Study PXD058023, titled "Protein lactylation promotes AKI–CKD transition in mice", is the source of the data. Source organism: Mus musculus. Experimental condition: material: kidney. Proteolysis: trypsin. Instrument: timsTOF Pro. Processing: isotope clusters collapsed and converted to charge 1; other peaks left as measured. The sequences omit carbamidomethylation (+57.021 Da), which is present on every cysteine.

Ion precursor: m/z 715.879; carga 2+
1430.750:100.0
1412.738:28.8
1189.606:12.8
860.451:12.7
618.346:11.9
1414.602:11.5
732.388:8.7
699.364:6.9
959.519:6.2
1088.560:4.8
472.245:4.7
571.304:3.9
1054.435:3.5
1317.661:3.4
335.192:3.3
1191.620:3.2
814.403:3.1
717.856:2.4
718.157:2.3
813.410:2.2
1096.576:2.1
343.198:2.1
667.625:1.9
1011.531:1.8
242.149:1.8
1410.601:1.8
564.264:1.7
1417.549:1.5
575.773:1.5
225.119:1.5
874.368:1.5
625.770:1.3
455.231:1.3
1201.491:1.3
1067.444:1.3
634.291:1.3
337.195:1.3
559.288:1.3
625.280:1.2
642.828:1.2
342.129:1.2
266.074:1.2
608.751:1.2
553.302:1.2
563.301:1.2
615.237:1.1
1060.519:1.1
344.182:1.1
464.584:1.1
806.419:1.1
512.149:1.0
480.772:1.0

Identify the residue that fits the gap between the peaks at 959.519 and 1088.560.
The interval measures 129.041 and matches glutamate (E), residue mass 129.043.

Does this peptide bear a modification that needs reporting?
No reportable modification.

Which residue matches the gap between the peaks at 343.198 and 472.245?
Observed 129.047, residue mass 129.043, matched to glutamate (E).

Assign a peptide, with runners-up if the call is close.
{"LQTEVQNPSVTSK": 0.99}

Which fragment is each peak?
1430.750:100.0 [precursor]
1412.738:28.8 [n/a]
1189.606:12.8 [y11]
860.451:12.7 [y8]
618.346:11.9 [y6]
1414.602:11.5 [n/a]
732.388:8.7 [y7]
699.364:6.9 [b6]
959.519:6.2 [y9]
1088.560:4.8 [y10]
472.245:4.7 [b4]
571.304:3.9 [b5]
1054.435:3.5 [n/a]
1317.661:3.4 [y12]
335.192:3.3 [y3]
1191.620:3.2 [n/a]
814.403:3.1 [n/a]
717.856:2.4 [n/a]
718.157:2.3 [n/a]
813.410:2.2 [b7]
1096.576:2.1 [b10]
343.198:2.1 [b3]
667.625:1.9 [n/a]
1011.531:1.8 [n/a]
242.149:1.8 [b2]
1410.601:1.8 [n/a]
564.264:1.7 [n/a]
1417.549:1.5 [n/a]
575.773:1.5 [n/a]
225.119:1.5 [n/a]
874.368:1.5 [n/a]
625.770:1.3 [n/a]
455.231:1.3 [n/a]
1201.491:1.3 [n/a]
1067.444:1.3 [n/a]
634.291:1.3 [n/a]
337.195:1.3 [n/a]
559.288:1.3 [n/a]
625.280:1.2 [n/a]
642.828:1.2 [n/a]
342.129:1.2 [n/a]
266.074:1.2 [n/a]
608.751:1.2 [n/a]
553.302:1.2 [b5-H2O]
563.301:1.2 [n/a]
615.237:1.1 [n/a]
1060.519:1.1 [n/a]
344.182:1.1 [n/a]
464.584:1.1 [n/a]
806.419:1.1 [n/a]
512.149:1.0 [n/a]
480.772:1.0 [n/a]

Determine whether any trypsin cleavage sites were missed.
Zero.

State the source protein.
Bifunctional epoxide hydrolase 2 (Ephx2, P34914), residues 541 to 553.

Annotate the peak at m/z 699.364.
Ion b6 is the peak at m/z 699.364: the first 6 residues (LQTEVQ), charge 1+.